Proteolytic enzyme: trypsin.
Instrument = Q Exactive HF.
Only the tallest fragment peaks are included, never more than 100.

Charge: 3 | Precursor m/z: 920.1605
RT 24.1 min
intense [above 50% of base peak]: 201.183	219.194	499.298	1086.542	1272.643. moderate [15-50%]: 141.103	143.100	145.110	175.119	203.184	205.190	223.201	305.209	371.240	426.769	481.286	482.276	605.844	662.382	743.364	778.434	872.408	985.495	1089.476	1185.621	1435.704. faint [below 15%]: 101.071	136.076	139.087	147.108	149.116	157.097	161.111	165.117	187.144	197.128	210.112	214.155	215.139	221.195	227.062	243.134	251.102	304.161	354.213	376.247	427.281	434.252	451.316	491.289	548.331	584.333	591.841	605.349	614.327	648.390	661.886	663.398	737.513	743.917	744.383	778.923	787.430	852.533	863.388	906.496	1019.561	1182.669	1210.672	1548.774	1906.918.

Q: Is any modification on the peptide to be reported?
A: Yes. Modification entry: an iTRAQ 8-plex tag on the N-terminus and an iTRAQ 8-plex tag on K1.

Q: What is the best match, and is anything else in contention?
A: (itraq8)-K(itraq8)DETQIYSVTLEEDQPVR
Estimated confidence: 99%

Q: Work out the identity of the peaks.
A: {"101.071": "imm Q", "136.076": "imm Y", "175.119": "y1", "187.144": "TL-CO internal", "197.128": "PV internal", "215.139": "TL internal", "243.134": "LE internal", "251.102": "YS internal", "305.209": "intact tag", "354.213": "y3-NH3", "371.240": "y3", "426.769": "b2^2+", "481.286": "y4-H2O", "482.276": "y4-NH3", "491.289": "b3^2+", "499.298": "y4", "605.844": "b5^2+", "614.327": "y5", "662.382": "b6^2+", "737.513": "b1", "743.364": "y6", "743.917": "b7^2+", "778.434": "b8-H2O^2+", "778.923": "b8-NH3^2+", "787.430": "b8^2+", "852.533": "b2", "872.408": "y7", "985.495": "y8", "1086.542": "y9", "1185.621": "y10", "1210.672": "b5", "1272.643": "y11", "1435.704": "y12", "1548.774": "y13", "1906.918": "y16"}

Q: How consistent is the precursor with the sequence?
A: The theoretical m/z is 920.1621, which gives an error of -1.8 ppm.

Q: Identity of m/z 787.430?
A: That peak, m/z 787.430, is b8^2+: the first 8 residues (KDETQIYS), charge 2+.